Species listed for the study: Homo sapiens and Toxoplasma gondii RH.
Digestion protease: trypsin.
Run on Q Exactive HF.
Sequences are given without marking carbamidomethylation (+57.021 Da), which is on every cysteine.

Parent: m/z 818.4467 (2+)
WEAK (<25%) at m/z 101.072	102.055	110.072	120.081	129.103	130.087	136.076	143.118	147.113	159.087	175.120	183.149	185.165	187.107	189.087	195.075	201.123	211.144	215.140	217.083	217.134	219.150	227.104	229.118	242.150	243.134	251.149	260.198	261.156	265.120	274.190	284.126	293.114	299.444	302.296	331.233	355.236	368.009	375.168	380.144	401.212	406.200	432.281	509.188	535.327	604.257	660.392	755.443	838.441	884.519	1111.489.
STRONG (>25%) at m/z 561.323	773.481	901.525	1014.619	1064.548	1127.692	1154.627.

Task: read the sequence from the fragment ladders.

With m/z 818.4467 and charge 2+, the precursor has a neutral mass of 1634.879 Da.

y series | from C-terminus | start H2O + H+ (19.018):
y1 147.113: +128.095 = K
y2 260.198: +113.085 = L/I
y3 331.233: +71.035 = A
y4 432.281: +101.048 = T
y5 561.323: +129.042 = E
y6 660.392: +99.069 = V
y7 773.481: +113.089 = L/I
y9 1014.619: +241.138 = a gap that fits L/I + Q (order open)
y10 1127.692: +113.073 = L/I
From the last y ion up to MH+: 508.19 = an unassigned stretch

The b ladder begins at 1.007 (a proton) and is read from the N-terminus:
b2 217.083: +216.076 = a gap that fits D + T, or E + S (order open)
b3 380.144: +163.061 = Y
b4 509.188: +129.044 = E

The steps fix [216.076 Da]YEL[241.138 Da]LVETALK, where a mass stands for residues that they leave open. Read L as L or I.

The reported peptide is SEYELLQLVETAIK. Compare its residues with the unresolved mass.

The gap of 216.076 is SE, calculated 216.075.
The gap of 241.138 is LQ, calculated 241.143.
Its calculated mass is 1634.877 Da, and the precursor gives 1634.879.

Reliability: confident
Labelled peaks:
- immonium Q, 101.072
- immonium E, 102.055
- y1-H2O, 129.103
- y1-NH3, 130.087
- immonium Y, 136.076
- y1, 147.113
- a2, 189.087
- int VE-CO, 201.123
- int EL-CO, 215.140
- b2, 217.083
- int VE, 229.118
- int LQ, 242.150
- int EL, 243.134
- y2, 260.198
- int EY-CO, 265.120
- int EY, 293.114
- y3, 331.233
- int LLQ, 355.236
- b3, 380.144
- int YEL, 406.200
- y4, 432.281
- b4, 509.188
- y5, 561.323
- b5-H2O, 604.257
- y6, 660.392
- y7, 773.481
- y9, 1014.619
- y10, 1127.692